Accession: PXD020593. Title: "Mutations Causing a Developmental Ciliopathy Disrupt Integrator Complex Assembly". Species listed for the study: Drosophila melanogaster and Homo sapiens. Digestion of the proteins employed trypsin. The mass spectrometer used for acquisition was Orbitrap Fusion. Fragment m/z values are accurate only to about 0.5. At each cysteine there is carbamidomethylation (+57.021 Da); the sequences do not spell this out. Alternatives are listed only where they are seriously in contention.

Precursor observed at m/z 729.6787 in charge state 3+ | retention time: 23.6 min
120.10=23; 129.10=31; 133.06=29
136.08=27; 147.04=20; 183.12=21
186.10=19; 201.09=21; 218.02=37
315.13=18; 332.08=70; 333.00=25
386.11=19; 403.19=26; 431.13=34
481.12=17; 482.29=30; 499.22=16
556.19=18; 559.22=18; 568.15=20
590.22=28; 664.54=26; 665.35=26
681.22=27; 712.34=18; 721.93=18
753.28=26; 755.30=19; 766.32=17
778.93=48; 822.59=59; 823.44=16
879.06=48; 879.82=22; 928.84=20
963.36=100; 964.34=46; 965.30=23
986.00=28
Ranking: {"CGNVISPMHDIPLYANEEK": "very high"}
Chemical formula: C94H147N25O31S2
Calculated monoisotopic mass: 2186.0136 Da
Share of listed intensity explained: 61%
Cleavages seen: 11 of 18
Neutral mass: 2186.014 Da
Fragment matches:
120.10=23 n/a; 129.10=31 y1-H2O; 133.06=29 a1
136.08=27 imm(Y); 147.04=20 y1; 183.12=21 n/a
186.10=19 n/a; 201.09=21 n/a; 218.02=37 b2
315.13=18 b3-NH3; 332.08=70 b3; 333.00=25 n/a
386.11=19 n/a; 403.19=26 n/a; 431.13=34 b4
481.12=17 n/a; 482.29=30 y8(2+); 499.22=16 b9(2+)
556.19=18 b10(2+); 559.22=18 n/a; 568.15=20 n/a
590.22=28 y5; 664.54=26 n/a; 665.35=26 n/a
681.22=27 n/a; 712.34=18 n/a; 721.93=18 n/a
753.28=26 y6; 755.30=19 n/a; 766.32=17 n/a
778.93=48 y13(2+); 822.59=59 y14(2+); 823.44=16 n/a
879.06=48 y15(2+); 879.82=22 n/a; 928.84=20 y16(2+)
963.36=100 y8; 964.34=46 y8 iso1; 965.30=23 n/a
986.00=28 n/a